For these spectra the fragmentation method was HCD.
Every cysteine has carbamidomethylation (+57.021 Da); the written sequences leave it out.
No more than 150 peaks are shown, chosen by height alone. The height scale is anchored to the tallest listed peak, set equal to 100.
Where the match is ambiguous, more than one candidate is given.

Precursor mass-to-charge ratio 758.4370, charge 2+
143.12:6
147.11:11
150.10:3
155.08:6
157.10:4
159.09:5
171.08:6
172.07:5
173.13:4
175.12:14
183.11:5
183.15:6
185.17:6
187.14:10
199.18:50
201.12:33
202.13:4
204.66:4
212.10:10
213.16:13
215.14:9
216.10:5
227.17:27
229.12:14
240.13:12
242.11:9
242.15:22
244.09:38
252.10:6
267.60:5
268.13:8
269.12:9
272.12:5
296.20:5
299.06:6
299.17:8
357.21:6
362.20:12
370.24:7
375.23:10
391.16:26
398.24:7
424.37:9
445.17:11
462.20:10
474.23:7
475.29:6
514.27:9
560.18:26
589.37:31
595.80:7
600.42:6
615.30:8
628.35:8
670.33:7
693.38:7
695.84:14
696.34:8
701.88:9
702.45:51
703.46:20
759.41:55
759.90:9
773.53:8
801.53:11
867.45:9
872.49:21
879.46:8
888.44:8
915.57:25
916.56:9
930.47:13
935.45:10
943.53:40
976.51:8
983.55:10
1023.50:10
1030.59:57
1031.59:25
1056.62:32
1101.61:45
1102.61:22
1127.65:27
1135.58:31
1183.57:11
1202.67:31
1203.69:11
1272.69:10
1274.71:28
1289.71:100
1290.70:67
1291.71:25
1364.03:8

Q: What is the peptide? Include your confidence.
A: ILSTADNVLTLSLR [high]

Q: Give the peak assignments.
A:
* 175.12 = y1
* 199.18 = a2
* 227.17 = b2
* 296.20 = b3-H2O
* 375.23 = y3
* 589.37 = y5
* 693.38 = y13-NH3^2+
* 702.45 = y6
* 801.53 = y7
* 915.57 = y8
* 1030.59 = y9
* 1031.59 = y9 13C
* 1101.61 = y10
* 1102.61 = y10 13C
* 1202.67 = y11
* 1203.69 = y11 13C
* 1272.69 = y12-NH3
* 1289.71 = y12
Probable co-eluting peptide: DQFALAFHLISQK, charge 2, m/z 759.41; its peaks: y1 147.11, b2 244.09, y3 362.20, b3 391.16, b4 462.20, y4 475.29, y8 943.53, y9 1056.62, y10 1127.65